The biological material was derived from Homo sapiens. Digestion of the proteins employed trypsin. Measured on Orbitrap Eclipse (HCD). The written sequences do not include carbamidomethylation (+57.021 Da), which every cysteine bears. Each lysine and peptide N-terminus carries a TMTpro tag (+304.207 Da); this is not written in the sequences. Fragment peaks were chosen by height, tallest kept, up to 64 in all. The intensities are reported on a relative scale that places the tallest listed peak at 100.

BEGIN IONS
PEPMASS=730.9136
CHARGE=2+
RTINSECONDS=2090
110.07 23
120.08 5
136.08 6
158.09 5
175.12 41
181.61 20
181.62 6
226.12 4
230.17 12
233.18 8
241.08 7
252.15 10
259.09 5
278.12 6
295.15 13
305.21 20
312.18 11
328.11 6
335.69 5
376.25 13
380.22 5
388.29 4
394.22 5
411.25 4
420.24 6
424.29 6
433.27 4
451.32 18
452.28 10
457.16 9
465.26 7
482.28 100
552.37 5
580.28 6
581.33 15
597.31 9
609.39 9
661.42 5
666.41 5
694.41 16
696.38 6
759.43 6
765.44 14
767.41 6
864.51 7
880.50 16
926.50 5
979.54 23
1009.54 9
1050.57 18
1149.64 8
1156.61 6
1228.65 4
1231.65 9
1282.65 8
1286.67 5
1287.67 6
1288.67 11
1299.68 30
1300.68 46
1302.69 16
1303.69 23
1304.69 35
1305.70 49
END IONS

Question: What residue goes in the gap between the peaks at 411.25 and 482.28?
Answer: Between the peaks lies a gap of 71.03, matching alanine (A), for which the residue mass is 71.04.

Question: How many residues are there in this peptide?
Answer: Its length is 10 residues.

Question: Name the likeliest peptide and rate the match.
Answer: FELAVDAVHR
Certainty: almost certain, 99%

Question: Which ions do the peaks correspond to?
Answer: y1 at 175.12 | y2 at 312.18 | y3 at 411.25 | y4 at 482.28 | y5 at 597.31 | y6 at 696.38 | y7 at 767.41 | y8 at 880.50 | y9 at 1009.54 | b1 at 452.28 | b2 at 581.33 | b3 at 694.41 | b4 at 765.44 | b5 at 864.51 | b6 at 979.54 | b7 at 1050.57 | b8 at 1149.64 | y1-NH3 at 158.09 | y2-NH3 at 295.15 | y3-NH3 at 394.22 | y4-NH3 at 465.26 | y5-NH3 at 580.28 | a1 at 424.29 | a3 at 666.41 | immonium H at 110.07 | immonium F at 120.08 | intact tag at 305.21

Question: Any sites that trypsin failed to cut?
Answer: Missed sites: 0.